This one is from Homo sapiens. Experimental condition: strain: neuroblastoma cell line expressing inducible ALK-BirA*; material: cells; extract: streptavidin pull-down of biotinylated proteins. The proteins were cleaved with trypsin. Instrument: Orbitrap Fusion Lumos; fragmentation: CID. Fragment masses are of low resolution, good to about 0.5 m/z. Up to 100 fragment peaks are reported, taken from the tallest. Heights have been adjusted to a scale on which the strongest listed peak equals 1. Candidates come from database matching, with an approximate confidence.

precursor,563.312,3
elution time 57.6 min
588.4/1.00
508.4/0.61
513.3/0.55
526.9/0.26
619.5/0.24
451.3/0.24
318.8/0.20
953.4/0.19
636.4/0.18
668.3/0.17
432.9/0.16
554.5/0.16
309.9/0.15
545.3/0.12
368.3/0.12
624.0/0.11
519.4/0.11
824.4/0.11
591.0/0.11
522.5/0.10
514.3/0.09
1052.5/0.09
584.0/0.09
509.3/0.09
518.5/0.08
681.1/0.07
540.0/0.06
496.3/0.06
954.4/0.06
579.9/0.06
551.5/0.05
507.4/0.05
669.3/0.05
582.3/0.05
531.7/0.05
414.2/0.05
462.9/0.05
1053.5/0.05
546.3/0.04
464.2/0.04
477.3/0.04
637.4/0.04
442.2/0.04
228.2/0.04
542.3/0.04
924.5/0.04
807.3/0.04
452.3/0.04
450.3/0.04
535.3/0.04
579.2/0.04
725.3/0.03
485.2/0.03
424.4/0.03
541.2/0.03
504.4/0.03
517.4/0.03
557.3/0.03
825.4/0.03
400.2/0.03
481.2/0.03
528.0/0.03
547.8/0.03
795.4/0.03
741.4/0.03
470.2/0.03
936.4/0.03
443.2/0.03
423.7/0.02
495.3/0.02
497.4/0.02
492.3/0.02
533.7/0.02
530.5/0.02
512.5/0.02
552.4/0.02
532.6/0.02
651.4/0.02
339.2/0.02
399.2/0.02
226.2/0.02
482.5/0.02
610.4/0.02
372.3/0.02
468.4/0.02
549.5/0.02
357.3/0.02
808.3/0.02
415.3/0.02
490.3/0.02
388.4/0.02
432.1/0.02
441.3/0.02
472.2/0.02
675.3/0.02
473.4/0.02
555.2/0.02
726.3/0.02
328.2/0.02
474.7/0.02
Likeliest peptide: VDINAPDVEVQGK[+304.2071]
Probability correct: 0.99
PTMs: a TMTpro tag on K13 | Elemental formula: C67[13C]7H123N17[15N]2O25 | Theoretical neutral mass: 1686.9113 Da | Cleavages seen: 9 of 12 | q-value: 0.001 | Organism: Homo sapiens | Precursor neutral mass: 1686.914 Da | Residues whose order the peaks leave open: V1-I3, P6-D7
Labelled peaks: 318.8 y3^2+ | 328.2 b3 | 368.3 y4^2+ | 432.9 y5^2+ | 442.2 b4 | 451.3 y1 | 452.3 y1 isotope | 495.3 b5-18 | 496.3 b5-17 | 497.4 b5-17 isotope | 508.4 y2 | 509.3 y2 isotope | 513.3 b5 | 514.3 b5 isotope | 526.9 b10^2+ | 588.4 y8^2+ | 591.0 b11^2+ | 619.5 b12^2+ | 624.0 y9^2+ | 636.4 y3 | 637.4 y3 isotope | 725.3 b7 | 726.3 b7 isotope | 824.4 b8 | 825.4 b8 isotope | 953.4 b9 | 954.4 b9 isotope | 1052.5 b10 | 1053.5 b10 isotope